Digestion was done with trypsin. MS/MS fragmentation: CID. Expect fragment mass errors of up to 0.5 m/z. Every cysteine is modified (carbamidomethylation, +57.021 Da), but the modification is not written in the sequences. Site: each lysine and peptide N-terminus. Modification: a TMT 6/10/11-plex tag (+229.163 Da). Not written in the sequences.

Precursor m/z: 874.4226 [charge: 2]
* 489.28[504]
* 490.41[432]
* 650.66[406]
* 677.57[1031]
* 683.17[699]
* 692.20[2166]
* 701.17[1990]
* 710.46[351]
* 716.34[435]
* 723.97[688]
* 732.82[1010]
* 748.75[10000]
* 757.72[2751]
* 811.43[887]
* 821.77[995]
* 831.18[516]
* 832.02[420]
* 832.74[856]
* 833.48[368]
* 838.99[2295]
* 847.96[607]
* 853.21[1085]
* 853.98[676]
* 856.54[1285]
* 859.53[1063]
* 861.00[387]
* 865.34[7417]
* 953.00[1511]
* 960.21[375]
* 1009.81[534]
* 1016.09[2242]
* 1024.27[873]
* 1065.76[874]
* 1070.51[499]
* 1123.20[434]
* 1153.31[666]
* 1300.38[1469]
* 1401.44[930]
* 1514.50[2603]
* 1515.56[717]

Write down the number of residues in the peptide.
Number of residues: 12.

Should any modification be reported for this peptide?
No, none to report.

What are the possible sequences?
1. WETNTYEFTLQS	secure

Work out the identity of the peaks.
865.34 precursor-H2O²⁺
1024.27 b6
1153.31 b7
1300.38 b8
1401.44 b9
1514.50 b10
1515.56 b10+i

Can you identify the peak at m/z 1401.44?
m/z: 1401.44 | Ion: b9 | Description: the first 9 residues (WETNTYEFT), charge 1+